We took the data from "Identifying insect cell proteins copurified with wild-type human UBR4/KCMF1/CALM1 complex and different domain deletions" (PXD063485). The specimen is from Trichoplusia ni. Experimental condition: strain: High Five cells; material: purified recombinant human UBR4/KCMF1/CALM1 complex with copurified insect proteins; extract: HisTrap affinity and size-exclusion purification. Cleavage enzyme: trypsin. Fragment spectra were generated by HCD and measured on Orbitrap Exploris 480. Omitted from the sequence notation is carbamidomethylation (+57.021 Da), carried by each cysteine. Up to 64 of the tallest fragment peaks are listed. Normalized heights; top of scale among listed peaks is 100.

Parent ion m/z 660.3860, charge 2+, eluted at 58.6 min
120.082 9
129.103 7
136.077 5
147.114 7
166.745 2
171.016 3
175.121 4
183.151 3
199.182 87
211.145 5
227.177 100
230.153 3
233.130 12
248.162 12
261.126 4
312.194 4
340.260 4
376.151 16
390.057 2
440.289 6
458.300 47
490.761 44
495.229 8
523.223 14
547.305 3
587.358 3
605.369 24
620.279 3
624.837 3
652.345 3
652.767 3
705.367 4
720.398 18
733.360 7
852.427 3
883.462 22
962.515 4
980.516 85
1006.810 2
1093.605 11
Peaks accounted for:
147.11,y1 +K
248.16,y2 +T
458.30,y4 +PL
605.37,y5 +F
720.40,y6 +D
883.46,y7 +Y
980.52,y8 +P
490.76,y8++
1093.61,y9 +I
547.31,y9++
227.18,b2 +LI
340.26,b3 +I
129.10,y1-H2O
230.15,y2-H2O
440.29,y4-H2O
587.36,y5-H2O
199.18,a2
183.15,int. IP-CO
211.15,int. IP
233.13,int. PY-CO
261.13,int. PY
312.19,int. PLT
376.15,int. PYD
523.22,int. PYDF
620.28,int. PYDFP
733.36,int. PYDFPL
120.08,imm F
136.08,imm Y
Possible peptides:
  LIIPYDFPLTK	99%
Modifications: none
Calculated mass: 1318.7537 Da
Precursor mass error: +2.9 ppm
Residues the ladder does not order: P8-L9